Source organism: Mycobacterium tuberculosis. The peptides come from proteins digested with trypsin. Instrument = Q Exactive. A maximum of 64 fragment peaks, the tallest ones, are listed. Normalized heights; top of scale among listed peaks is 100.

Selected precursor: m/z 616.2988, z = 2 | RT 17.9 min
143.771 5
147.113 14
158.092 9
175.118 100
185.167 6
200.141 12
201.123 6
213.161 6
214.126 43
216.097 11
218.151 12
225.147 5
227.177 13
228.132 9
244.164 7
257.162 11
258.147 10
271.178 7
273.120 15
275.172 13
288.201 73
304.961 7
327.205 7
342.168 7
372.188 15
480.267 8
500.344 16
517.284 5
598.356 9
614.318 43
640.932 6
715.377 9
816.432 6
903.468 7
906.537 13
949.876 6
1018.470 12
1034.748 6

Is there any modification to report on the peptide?
Modifications to report: none.

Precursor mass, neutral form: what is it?
1230.583 Da [(m/z − 1.00728) × 2].

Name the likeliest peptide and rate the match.
GGVDSTTPGAVDR (confidence 0.99)

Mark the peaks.
y1-NH3 (158.09), y1 (175.12), int. GAV (228.13), y2-NH3 (273.12), y3-NH3 (372.19), y6 (614.32), y7 (715.38), y8 (816.43), y9 (903.47), y10 (1018.47)